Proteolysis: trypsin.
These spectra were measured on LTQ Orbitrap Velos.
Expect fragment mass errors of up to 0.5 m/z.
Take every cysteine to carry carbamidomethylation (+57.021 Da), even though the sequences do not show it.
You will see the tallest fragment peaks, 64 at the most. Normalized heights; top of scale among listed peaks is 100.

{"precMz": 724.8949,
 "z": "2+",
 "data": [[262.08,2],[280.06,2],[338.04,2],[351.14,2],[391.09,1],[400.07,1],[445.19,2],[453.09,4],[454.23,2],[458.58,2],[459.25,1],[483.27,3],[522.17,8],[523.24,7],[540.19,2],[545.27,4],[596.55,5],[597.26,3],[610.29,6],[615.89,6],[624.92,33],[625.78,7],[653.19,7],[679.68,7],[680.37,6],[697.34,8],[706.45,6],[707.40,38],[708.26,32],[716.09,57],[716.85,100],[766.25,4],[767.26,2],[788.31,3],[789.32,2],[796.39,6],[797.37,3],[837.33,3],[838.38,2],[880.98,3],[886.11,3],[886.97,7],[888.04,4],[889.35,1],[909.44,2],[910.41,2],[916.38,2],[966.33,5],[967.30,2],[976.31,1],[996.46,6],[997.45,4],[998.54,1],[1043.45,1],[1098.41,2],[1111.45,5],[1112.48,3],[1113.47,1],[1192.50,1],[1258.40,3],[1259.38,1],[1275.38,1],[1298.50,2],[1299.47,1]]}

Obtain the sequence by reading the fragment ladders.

The precursor at m/z 724.8949 with charge 2+ has a neutral mass of 1447.775 Da.

The y ladder begins at 19.018 (water plus a proton) and is read from the C-terminus:
y2 280.06: +261.04 = a gap (could be C(+57.02) + T, or F + N, or M(+15.99) + N, in either order)
y3 351.14: +71.08 = A
y? 483.27: +132.13 = an open gap
y? 796.39: +313.12 = an open gap
y? 909.44: +113.05 = L/I
y? 996.46: +87.02 = S
y? 1111.45: +114.99 = D
MH+ minus the last y ion: 337.33 = an open gap

b ladder from the N-terminus, baseline proton = 1.007:
b? 453.09: +452.08 = an open gap
b? 540.19: +87.10 = S
b? 653.19: +113.00 = L/I
b? 766.25: +113.06 = L/I
b? 837.33: +71.08 = A
b? 966.33: +129.00 = E
b? 1298.50: +332.17 = an open gap
Last b ion to whole peptide (MH+, less water): 132.27 = an open gap

Across the two ladders, b 1298.50 to the complement of y 280.06: 128.77 = E

These steps get as far as <gap 337.33>DSLLAE<gap 132.13>AE<gap 132.27>, leaving the gaps open. Each L may be isoleucine.

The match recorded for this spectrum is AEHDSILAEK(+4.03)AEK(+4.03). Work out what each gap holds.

AEH accounts for the 337.33 gap (calc. 337.139).
K(+4.03) accounts for the 132.13 gap (calc. 132.120).
K(+4.03) accounts for the 132.27 gap (calc. 132.120).
The peptide's calculated mass is 1447.776 Da.

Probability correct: 99%
Fragment annotation:
  280.06 y2
  351.14 y3
  483.27 y4
  796.39 y7
  909.44 y8
  996.46 y9
  1111.45 y10
  624.92 y11++
  453.09 b4
  540.19 b5
  653.19 b6
  766.25 b7
  837.33 b8
  966.33 b9
  1298.50 b12
  522.17 b5-H2O
  716.09 precursor-H2O++
  716.85 precursor-NH3++
  454.23 b4 M+1
  767.26 b7 M+1
  797.37 y7 M+1
  838.38 b8 M+1
  967.30 b9 M+1
  997.45 y9 M+1
  1112.48 y10 M+1
  1299.47 b12 M+1